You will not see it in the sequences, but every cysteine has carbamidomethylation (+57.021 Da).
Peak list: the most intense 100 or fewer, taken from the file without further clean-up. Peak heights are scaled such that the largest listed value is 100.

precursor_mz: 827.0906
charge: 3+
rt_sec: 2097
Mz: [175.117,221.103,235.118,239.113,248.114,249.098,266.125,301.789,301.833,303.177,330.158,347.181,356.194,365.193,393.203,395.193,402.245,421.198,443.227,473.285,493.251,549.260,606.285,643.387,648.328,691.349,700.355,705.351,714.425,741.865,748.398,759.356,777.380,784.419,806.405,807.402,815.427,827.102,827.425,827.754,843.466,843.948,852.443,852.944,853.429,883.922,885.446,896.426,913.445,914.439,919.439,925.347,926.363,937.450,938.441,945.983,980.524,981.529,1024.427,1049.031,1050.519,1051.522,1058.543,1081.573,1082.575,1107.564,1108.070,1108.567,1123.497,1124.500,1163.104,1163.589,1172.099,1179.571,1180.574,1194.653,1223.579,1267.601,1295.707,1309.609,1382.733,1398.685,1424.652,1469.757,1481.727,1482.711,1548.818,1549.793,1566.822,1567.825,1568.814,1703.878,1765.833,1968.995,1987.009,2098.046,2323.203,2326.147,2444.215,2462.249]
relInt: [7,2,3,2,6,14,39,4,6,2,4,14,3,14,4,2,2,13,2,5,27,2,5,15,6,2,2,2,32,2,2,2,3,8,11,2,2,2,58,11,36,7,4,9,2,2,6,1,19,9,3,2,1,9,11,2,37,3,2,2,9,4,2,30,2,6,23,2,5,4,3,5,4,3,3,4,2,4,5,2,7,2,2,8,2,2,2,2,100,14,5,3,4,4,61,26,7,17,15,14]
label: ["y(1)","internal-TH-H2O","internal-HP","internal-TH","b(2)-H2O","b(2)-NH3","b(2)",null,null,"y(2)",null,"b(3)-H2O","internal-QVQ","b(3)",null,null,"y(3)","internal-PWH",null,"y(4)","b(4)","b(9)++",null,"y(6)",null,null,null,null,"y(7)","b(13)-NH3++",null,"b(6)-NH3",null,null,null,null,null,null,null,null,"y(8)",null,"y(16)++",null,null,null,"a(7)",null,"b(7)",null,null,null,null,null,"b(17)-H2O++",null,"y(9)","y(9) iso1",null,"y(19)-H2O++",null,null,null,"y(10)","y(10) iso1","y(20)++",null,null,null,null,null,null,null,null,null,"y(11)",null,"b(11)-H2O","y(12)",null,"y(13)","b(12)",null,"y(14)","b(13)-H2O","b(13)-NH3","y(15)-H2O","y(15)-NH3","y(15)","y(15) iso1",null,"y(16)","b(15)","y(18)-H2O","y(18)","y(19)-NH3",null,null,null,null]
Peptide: HQVQPWHPSSTLTHEAGLAVQR, very high, 99%
PTMs: none
Error: -0.7 ppm
Share of listed intensity explained: 66%
Protein: Thioredoxin-like fold domain-containing protein (SMACR_05813, A0A8S8ZGF2)
Protein positions: 74-95
Protein's organism: Sordaria macrospora
Observed mass: 2478.250 Da
Order not shown by the fragments: H1-Q2, P5-W6, G17-L18

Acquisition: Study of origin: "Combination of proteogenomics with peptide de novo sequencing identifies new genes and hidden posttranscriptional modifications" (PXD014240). The sample material stems from Sordaria macrospora. Sample details: strain: R19027 (wild type); genotype: wild type; genome: PRJNA391581; material: mycelium; time: 7 days; medium: BMM liquid medium; method: trypsin digestion, pH 8. The proteins underwent trypsin digestion.